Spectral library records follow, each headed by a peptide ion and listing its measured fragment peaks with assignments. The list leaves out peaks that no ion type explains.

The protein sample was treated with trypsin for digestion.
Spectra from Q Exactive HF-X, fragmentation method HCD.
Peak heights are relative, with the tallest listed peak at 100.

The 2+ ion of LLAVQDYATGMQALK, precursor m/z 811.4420
101.07 / 7 immonium Q
129.10 / 7 y1-H2O
130.09 / 5 y1-NH3
136.08 / 7 immonium Y
143.12 / 16 int AV-CO
147.11 / 14 y1
171.12 / 11 int AV
185.13 / 5 int LA
199.18 / 53 a2
227.18 / 87 b2
228.14 / 11 int VQ
244.10 / 9 int QD
260.20 / 8 y2
284.20 / 8 int LAV
298.22 / 100 b3
299.17 / 10 int AVQ
313.19 / 8 int QAL
331.24 / 9 y3
343.17 / 7 int VQD
369.29 / 21 a4
397.28 / 13 b4
412.26 / 4 int LAVQ
414.20 / 5 int AVQD
459.30 / 10 y4
590.34 / 5 y5
604.30 / 10 y11-H2O^2
647.36 / 22 y6
748.41 / 29 y7
819.45 / 34 y8
982.51 / 29 y9
1097.54 / 48 y10
1207.59 / 5 y11-H2O
1208.58 / 21 y11-NH3
1225.60 / 44 y11
1324.67 / 17 y12
1395.71 / 19 y13
Confidence: 0.99

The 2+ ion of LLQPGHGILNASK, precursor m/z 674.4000
101.07 / 58 immonium Q
110.07 / 4 immonium H
129.10 / 11 y1-H2O
130.09 / 5 y1-NH3
147.11 / 10 y1
199.18 / 41 a2
216.14 / 2 y2-H2O
227.18 / 31 b2
234.15 / 11 y2
242.15 / 10 int LQ
292.14 / 3 int PGH
305.19 / 5 y3
355.24 / 19 b3
419.23 / 5 y4
420.25 / 9 y8^2
448.76 / 4 y9^2
462.25 / 5 int PGHGI
497.28 / 42 y10^2
532.32 / 8 y5
552.31 / 32 y11-H2O^2
552.80 / 52 y11-NH3^2
561.31 / 5 y11^2
575.34 / 5 int PGHGIL
617.85 / 3 y12^2
645.41 / 3 y6
646.38 / 3 b6
665.39 / 2 p-H2O^2
665.89 / 5 p-NH3^2
686.37 / 2 b7-NH3
702.42 / 16 y7
839.48 / 7 y8
896.51 / 8 y9
975.55 / 7 y10-H2O
993.56 / 100 y10
1103.61 / 2 y11-H2O
1104.60 / 8 y11-NH3
1114.65 / 2 b11
1121.61 / 2 y11
Confidence: 0.99

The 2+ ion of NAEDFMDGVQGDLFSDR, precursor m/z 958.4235
102.06 / 10 immonium E
120.08 / 100 immonium F
158.09 / 14 a2
175.12 / 14 y1
186.09 / 28 b2
315.13 / 14 b3
376.19 / 20 int DLF
377.19 / 23 y3
430.16 / 15 b4
524.25 / 13 y4
577.23 / 8 b5
637.34 / 15 y5
809.39 / 28 y7
920.43 / 8 y8-NH3
937.45 / 33 y8
1093.55 / 35 y10
1208.57 / 31 y11
1339.61 / 21 y12
1601.71 / 9 y14
Confidence: 0.99

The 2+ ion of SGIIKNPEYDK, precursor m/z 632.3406
129.10 / 75 y1-H2O
130.09 / 20 y1-NH3
136.08 / 14 immonium Y
145.06 / 5 b2
147.11 / 45 y1
212.11 / 5 int NP
227.10 / 5 int PE
230.15 / 6 a3
242.19 / 19 int IK
244.13 / 6 y2-H2O
258.15 / 100 b3
262.14 / 32 y2
341.15 / 5 int NPE
343.24 / 8 a4
371.24 / 20 b4
425.21 / 28 y3
447.23 / 8 y7^2
469.25 / 6 int KNPE
503.77 / 25 y8^2
554.25 / 5 y4
560.31 / 10 y9^2
588.82 / 10 y10^2
613.38 / 26 b6
651.31 / 58 y5
747.34 / 9 y6-H2O
748.33 / 7 y6-NH3
765.35 / 57 y6
839.48 / 15 b8
893.45 / 64 y7
1006.53 / 45 y8
Confidence: 0.99